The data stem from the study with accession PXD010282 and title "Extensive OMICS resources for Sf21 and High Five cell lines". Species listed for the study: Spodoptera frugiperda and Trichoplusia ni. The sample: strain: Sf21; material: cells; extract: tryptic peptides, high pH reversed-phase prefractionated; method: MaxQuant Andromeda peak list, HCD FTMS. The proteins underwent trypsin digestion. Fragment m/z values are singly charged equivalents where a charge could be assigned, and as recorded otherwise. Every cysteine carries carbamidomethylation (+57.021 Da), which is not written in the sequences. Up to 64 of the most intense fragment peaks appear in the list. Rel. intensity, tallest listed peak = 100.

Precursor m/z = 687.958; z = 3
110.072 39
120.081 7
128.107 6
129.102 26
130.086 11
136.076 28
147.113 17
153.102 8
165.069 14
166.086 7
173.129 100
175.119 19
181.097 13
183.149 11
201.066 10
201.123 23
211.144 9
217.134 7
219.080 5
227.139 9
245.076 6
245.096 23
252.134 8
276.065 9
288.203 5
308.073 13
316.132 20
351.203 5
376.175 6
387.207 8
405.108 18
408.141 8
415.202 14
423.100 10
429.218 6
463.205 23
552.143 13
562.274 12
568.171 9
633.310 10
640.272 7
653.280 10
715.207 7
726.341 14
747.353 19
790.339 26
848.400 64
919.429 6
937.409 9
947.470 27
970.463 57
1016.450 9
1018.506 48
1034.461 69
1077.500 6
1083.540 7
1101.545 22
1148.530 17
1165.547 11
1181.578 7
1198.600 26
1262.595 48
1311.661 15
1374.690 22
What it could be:
#1 TVM[+15.9949]CDEYIPFHEEM[+15.9949]TK - 90%
Chemical formula: C88H132N20O31S3 | Calculated mass: 2060.8530 Da | Explained intensity: 45% | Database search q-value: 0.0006 | Order taken from the database: T1-V2, M3-I8, E12-T15
Interpreted peaks: 110.072: H immonium; 120.081: F immonium; 129.102: y1-H2O; 130.086: y1-NH3; 136.076: Y immonium; 147.113: y1; 173.129: a2; 201.123: b2; 405.108: int CDE; 408.141: int DEY; 423.100: int M[+15.9949]CD; 552.143: int M[+15.9949]CDE; 568.171: int CDEY; 640.272: int PFHEE; 653.280: y5; 726.341: y6-CH4SO; 790.339: y6; 937.409: y7; 970.463: y8-CH4SO; 1016.450: y8-H2O; 1034.461: y8; 1083.540: y9-CH4SO